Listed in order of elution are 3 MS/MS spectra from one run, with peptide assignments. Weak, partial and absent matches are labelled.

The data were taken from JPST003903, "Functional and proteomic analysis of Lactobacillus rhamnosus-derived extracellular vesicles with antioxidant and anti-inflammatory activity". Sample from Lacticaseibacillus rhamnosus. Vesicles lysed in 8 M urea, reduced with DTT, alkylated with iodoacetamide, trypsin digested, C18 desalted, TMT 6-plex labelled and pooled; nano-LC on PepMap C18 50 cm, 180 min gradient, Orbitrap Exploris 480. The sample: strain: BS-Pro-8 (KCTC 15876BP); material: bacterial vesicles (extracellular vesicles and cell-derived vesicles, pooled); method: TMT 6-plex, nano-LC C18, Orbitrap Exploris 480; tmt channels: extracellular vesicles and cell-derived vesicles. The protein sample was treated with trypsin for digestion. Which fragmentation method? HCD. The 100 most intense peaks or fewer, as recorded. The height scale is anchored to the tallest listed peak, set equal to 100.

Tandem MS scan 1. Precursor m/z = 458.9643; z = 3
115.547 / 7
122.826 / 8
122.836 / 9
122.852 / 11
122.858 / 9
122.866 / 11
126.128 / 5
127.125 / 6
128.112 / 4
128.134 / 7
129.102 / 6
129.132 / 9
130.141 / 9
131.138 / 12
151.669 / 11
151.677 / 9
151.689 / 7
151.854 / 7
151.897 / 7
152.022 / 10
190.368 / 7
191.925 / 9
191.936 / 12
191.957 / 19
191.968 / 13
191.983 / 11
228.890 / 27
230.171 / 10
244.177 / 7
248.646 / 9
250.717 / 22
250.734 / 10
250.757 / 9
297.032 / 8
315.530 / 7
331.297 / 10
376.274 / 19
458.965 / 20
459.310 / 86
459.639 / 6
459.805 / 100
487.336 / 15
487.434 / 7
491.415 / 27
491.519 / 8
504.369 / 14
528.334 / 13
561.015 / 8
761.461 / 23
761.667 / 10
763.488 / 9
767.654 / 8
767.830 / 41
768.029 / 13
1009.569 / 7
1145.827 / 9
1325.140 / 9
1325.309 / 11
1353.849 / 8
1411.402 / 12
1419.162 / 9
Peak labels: none made
Best candidate: none found

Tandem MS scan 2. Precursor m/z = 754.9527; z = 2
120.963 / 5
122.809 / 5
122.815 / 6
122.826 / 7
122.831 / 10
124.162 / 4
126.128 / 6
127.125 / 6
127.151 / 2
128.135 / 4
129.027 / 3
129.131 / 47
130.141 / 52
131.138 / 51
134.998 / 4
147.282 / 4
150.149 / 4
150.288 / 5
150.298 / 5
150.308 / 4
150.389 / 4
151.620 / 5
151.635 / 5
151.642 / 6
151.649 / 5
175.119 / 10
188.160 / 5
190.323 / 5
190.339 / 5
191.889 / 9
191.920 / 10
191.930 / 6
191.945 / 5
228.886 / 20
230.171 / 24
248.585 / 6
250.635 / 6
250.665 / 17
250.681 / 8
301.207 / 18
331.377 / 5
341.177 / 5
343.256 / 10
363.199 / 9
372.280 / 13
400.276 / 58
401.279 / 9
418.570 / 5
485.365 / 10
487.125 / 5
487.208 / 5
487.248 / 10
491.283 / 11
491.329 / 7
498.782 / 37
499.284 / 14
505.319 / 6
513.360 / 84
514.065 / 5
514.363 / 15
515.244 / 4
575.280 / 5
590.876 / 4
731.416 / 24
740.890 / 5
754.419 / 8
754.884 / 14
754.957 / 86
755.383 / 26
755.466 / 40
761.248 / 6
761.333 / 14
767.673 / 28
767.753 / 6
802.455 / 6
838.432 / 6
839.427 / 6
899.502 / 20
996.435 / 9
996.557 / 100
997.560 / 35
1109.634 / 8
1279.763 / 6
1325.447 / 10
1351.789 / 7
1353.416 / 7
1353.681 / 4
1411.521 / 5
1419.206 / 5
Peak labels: 126.128 (tag reporter), 127.125 (tag reporter), 128.135 (tag reporter), 129.131 (tag reporter), 130.141 (tag reporter), 131.138 (tag reporter), 230.171 (intact tag), 301.207 (b1+), 372.280 (a2+), 400.276 (b2+), 401.279 (b2+ isotope), 485.365 (a3+), 498.782 (y7++), 499.284 (y7++ isotope), 505.319 (y2+), 513.360 (b3+), 514.363 (b3+ isotope), 731.416 (y4+), 754.957 (parent++), 802.455 (y5+), 899.502 (y6+), 996.557 (y7+), 997.560 (y7+ isotope), 1109.634 (y8+)
Best candidate: (tmt)-AVIPPAPEEK(tmt) [75%]

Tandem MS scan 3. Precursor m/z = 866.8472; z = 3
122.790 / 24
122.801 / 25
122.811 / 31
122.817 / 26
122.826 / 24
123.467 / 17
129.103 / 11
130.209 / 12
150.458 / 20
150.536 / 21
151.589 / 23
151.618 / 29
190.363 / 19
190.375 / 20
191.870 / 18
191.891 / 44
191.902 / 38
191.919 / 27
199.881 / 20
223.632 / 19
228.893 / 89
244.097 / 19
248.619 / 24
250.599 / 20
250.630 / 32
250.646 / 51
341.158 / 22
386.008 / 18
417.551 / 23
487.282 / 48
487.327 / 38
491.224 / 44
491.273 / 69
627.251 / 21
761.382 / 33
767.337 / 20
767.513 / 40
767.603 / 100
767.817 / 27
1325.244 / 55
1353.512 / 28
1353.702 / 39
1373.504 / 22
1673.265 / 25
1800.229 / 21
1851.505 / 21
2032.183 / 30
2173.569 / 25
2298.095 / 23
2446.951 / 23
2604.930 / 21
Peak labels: none made
Best candidate: unidentified